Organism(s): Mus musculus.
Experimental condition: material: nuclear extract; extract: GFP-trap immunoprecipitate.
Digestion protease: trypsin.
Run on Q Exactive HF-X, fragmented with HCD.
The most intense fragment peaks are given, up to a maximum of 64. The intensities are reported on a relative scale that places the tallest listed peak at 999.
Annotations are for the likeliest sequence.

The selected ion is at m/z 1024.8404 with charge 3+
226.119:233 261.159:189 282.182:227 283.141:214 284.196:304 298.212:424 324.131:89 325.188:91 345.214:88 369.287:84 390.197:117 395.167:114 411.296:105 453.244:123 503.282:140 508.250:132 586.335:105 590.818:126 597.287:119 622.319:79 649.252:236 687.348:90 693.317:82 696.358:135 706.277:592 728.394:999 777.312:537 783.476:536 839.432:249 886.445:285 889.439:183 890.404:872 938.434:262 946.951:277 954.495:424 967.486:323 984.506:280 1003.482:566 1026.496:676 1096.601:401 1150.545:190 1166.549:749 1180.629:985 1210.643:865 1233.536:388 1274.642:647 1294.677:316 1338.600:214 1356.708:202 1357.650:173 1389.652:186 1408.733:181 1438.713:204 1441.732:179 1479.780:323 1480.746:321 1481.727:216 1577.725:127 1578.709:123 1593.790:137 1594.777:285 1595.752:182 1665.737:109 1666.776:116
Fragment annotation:
mz,ion
390.197,y3 +NEK
503.282,y4 +L
728.394,y6 +PQ
984.506,y8 +QQ
1180.629,y10 +PV
590.818,y10^2+
1294.677,y11 +N
1441.732,y12 +F
886.445,b7
946.951,b15^2+
839.432,y7-NH3
967.486,y8-NH3
938.434,b15-NH3^2+
325.188,internal PVQ
453.244,internal PVQQ
Plausible peptides:
* QIIRDMEKLDEMEFNPVQQPQLNEK, probability 0.90
PTMs: none
Molecular formula: C132H214N36O44S2
Mass error: -2.0 ppm
Matched intensity: 26%
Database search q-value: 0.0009
Protein's organism: Mus musculus
Residues the ladder does not order: Q1-E7, K8-E13, P16-V17, P20-Q21, N23-K25